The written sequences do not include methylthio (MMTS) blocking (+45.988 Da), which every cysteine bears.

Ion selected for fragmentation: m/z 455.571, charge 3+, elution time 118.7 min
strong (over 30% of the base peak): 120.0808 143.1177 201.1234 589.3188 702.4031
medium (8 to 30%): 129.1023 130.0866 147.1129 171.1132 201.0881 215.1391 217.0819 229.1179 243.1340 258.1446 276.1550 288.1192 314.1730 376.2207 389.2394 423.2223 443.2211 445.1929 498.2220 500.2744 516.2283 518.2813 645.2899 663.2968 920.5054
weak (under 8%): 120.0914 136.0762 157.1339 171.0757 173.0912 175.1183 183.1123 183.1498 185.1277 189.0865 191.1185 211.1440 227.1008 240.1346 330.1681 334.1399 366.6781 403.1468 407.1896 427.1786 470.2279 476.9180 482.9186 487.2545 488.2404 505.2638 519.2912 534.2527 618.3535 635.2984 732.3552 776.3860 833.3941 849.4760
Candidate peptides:
1) DLTDAFLAEIEK, 0.99
PTMs: none; Calculated mass: 1363.6871 Da; Share of listed intensity explained: 76%; Cleavages seen: 10 of 11; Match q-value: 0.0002; Neutral mass: 1363.691 Da
Assignments:
ion	m/z
Imm-F	120.0808
y1-H2O	129.1023
y1-NH3	130.0866
y1	147.1129
internal-LA-CO	157.1339
internal-AE-CO	173.0912
internal-LA	185.1277
internal-TD-CO	189.0865
internal-AE	201.0881
a2	201.1234
internal-LT	215.1391
internal-TD	217.0819
b2	229.1179
internal-EI	243.1340
y2-H2O	258.1446
y2	276.1550
internal-TDA	288.1192
internal-LAE	314.1730
b3	330.1681
internal-DAF	334.1399
y3	389.2394
b4-H2O	427.1786
b4	445.1929
b5-H2O	498.2220
y4-H2O	500.2744
b5	516.2283
y4	518.2813
y5	589.3188
b6-H2O	645.2899
b6	663.2968
y6	702.4031
b7	776.3860
y7	849.4760
y8	920.5054

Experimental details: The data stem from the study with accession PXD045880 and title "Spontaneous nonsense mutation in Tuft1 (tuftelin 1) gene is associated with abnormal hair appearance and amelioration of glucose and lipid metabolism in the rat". Organism: Rattus norvegicus. Experimental condition: strain: BXH6 recombinant inbred; material: liver; genotype: wild type. Digestion: trypsin. Fragment spectra were generated by HCD and measured on Orbitrap Exploris 480.